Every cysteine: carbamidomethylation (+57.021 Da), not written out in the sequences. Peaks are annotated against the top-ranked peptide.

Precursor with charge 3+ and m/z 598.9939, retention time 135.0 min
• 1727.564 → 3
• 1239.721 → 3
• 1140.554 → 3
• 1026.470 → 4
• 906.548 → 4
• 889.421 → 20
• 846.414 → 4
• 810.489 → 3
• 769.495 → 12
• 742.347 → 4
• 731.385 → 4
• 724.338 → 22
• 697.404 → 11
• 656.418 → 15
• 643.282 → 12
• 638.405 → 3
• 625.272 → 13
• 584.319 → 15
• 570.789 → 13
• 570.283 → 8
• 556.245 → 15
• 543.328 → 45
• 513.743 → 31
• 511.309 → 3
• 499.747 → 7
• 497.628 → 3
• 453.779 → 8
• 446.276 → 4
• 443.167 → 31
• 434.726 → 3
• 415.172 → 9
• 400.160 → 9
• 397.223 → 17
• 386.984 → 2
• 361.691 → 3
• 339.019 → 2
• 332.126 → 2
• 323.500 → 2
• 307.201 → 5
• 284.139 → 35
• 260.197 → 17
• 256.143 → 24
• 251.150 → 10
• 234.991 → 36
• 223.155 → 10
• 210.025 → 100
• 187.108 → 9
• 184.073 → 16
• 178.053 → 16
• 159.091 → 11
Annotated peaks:
y2+ +LK: 260.197
y3+ +W: 446.276
y4+ +P: 543.328
y5+ +L: 656.418
y6+ +L: 769.495
y7+ +H: 906.548
y7++: 453.779
y10+ +SVF: 1239.721
b3+ +[Carbamyl]-DFH: 443.167
b4+ +I: 556.245
b5+ +S: 643.282
b6+ +V: 742.347
b7+ +F: 889.421
b8+ +H: 1026.470
b8++: 513.743
b9++ +L: 570.283
b5-H2O+: 625.272
b6-H2O+: 724.338
a3+: 415.172
SV internal: 187.108
HI-CO internal: 223.155
HI internal: 251.150
PW-CO internal: 256.143
PW internal: 284.139
LPW internal: 397.223
immonium W: 159.091
Possible identities:
- [Carbamyl]-DFHISVFHLLPWLK (85%)
PTMs: carbamylation on the N-terminus; Error: -1.0 ppm; Cleavages seen: 10 of 13; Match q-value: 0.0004; Taxon: Salmo salar; Residues the ladder does not order: D1-H3, L13-K14

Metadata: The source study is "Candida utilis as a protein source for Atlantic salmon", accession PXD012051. The sample was prepared from Salmo salar. The sample: material: blood plasma. Enzyme used for proteolysis: trypsin. The peptides were measured on Q Exactive.